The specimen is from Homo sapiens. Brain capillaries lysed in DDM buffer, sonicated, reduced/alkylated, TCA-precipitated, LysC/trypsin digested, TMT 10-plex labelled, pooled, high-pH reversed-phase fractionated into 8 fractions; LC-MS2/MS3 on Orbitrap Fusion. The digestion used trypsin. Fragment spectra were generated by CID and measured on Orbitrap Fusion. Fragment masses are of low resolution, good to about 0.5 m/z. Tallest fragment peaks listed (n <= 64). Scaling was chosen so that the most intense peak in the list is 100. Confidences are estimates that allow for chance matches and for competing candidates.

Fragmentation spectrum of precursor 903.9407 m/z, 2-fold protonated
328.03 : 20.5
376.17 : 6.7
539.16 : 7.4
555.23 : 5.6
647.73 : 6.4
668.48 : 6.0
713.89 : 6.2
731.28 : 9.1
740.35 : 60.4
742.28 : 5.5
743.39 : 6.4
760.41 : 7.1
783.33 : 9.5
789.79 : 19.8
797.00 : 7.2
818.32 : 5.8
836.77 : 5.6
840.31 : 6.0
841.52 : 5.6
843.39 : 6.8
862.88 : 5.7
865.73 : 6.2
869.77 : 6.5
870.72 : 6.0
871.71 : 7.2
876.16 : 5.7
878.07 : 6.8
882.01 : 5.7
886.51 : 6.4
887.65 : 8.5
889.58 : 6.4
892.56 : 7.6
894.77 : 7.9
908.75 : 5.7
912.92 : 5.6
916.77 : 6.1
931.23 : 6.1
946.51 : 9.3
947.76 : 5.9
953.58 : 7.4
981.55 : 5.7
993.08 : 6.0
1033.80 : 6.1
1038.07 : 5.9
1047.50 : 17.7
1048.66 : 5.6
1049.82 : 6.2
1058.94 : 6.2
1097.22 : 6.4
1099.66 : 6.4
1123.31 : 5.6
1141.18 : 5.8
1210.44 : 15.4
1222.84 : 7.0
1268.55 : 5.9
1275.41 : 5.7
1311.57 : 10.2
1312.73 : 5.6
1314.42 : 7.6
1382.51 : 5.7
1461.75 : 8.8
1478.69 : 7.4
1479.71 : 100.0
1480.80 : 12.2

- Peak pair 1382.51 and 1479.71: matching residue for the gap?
  A residue mass of 97.05, that of proline (P), matches the observed gap of 97.20.

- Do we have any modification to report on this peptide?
  Yes, modified as follows: a TMT 6/10/11-plex tag on K13.

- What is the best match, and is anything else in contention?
  NNVPATYTYDEYK(+229.16) (0.99)

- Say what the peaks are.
  - 376.17: y1 +K(+229.16)
- 539.16: y2 +Y
- 668.48: y3 +E
- 783.33: y4 +D
- 946.51: y5 +Y
- 1047.50: y6 +T
- 1210.44: y7 +Y
- 1311.57: y8 +T
- 1382.51: y9 +A
- 1479.71: y10 +P
- 740.35: y10++
- 789.79: y11++ +V
- 328.03: b3 +NNV
- 760.41: b7
- 1268.55: b11
- 1461.75: y10-H2O
- 731.28: y10-H2O++
- 742.28: b7-H2O
- 743.39: b7-NH3
- 843.39: b8-H2O
- 1048.66: y6 isotope
- 1312.73: y8 isotope
- 1480.80: y10 isotope

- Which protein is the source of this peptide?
  Collagen alpha-2(VIII) chain (COL8A2, P25067), residues 640 to 652.

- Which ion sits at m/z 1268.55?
  mz=1268.55; ion=b11; description=the first 11 residues (NNVPATYTYDE), charge 1+

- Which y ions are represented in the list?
  y1, y2, y3, y4, y5, y6, y7, y8, y9, y10 and y11.